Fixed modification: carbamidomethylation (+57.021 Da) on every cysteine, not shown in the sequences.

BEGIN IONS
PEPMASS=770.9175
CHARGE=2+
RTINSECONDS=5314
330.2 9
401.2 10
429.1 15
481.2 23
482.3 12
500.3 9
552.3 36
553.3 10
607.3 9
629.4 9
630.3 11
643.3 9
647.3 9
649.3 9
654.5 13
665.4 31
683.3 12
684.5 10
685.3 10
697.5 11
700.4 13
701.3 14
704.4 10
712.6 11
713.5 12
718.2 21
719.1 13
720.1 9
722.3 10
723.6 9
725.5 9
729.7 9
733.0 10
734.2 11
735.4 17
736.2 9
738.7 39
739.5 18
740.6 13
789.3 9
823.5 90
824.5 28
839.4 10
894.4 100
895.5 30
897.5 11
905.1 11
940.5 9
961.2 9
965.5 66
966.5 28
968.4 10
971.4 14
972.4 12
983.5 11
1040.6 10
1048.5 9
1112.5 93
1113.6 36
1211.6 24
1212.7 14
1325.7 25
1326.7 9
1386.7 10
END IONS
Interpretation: SQNVM[+15.9949]AAASIANIVK[+8.0142]
Est. probability: 99%
Formula: C58[13C]6H113N17[15N]2O22S
Calculated mass: 1539.8170 Da
Precursor mass error: +2.2 ppm
Intensity explained: 64%
Bonds covered: 11 of 14
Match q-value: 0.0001
Taxon: Homo sapiens
Residues the ladder does not order: S1-Q2, N12-V14
Explained peaks:
481.2,y4
552.3,y5
665.4,y6
823.5,y8
894.4,y9
965.5,y10
1112.5,y11
1211.6,y12
1325.7,y13
429.1,b4
647.3,b6
718.2,b7
789.3,b8
1386.7,b14
630.3,b6-17
701.3,b7-17
971.4,b10-18
401.2,a4
553.3,y5 iso1
719.1,b7 iso1
824.5,y8 iso1
895.5,y9 iso1
966.5,y10 iso1
1113.6,y11 iso1
1212.7,y12 iso1
1326.7,y13 iso1

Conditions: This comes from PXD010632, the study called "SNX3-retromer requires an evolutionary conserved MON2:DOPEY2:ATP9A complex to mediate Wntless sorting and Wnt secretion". Organism(s): Homo sapiens. Experimental condition: strain: RPE-1; material: cell lysate; extract: GFP nanotrap immunoprecipitation; silac channels: GFP (light), GFP-SNX3 (medium), GFP-SNX12 (heavy). Enzyme: trypsin. Spectra were acquired by CID fragmentation; the instrument was LTQ Orbitrap Velos. Fragment masses are of low resolution, good to about 0.5 m/z.